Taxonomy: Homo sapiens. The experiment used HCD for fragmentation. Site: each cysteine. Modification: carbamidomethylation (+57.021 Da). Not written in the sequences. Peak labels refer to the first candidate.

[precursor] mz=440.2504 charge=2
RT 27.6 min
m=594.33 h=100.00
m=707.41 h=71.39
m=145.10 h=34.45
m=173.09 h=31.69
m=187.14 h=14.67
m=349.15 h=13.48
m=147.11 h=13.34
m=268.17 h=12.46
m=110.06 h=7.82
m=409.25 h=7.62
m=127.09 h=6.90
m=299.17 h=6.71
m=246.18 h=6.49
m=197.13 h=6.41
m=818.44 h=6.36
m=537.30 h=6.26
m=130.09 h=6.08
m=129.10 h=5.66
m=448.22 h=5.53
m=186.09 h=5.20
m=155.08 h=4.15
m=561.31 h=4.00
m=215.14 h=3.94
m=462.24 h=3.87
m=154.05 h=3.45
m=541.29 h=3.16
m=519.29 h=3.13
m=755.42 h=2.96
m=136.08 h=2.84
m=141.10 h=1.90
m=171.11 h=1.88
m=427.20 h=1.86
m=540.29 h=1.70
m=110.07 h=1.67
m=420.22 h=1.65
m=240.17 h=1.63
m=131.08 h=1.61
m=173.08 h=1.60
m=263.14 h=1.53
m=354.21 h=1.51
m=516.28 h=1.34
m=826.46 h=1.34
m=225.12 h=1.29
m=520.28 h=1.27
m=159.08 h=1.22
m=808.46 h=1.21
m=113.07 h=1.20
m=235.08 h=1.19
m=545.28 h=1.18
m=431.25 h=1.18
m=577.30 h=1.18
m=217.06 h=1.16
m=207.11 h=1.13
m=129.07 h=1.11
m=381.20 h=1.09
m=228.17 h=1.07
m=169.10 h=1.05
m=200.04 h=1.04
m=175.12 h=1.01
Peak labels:
m/z 129.10: y(1)-H2O
m/z 130.09: y(1)-NH3
m/z 136.08: imm. Y
m/z 145.10: a(2)
m/z 147.11: y(1)
m/z 155.08: b(2)-H2O
m/z 171.11: IG internal
m/z 173.09: b(2)
m/z 186.09: GQ internal
m/z 187.14: TI-CO internal
m/z 197.13: TI-H2O internal
m/z 215.14: TI internal
m/z 228.17: y(2)-H2O
m/z 246.18: y(2)
m/z 263.14: YV internal
m/z 268.17: b(3)-H2O
m/z 299.17: IGQ internal
m/z 349.15: GQY internal
m/z 354.21: y(6)++
m/z 409.25: y(3)
m/z 431.25: prec-H2O++
m/z 448.22: GQYV internal
m/z 462.24: IGQY internal
m/z 519.29: y(4)-H2O
m/z 520.28: y(4)-NH3
m/z 537.30: y(4)
m/z 577.30: y(5)-NH3
m/z 594.33: y(5)
m/z 707.41: y(6)
m/z 808.46: y(7)
Ranked matches:
1) ATIGQYVK	very high
Mods: none | Chemical formula: C40H66N10O12 | Monoisotopic mass: 878.4862 Da | Precursor mass error: +0.1 ppm | Matched intensity: 85% | Order taken from the database: none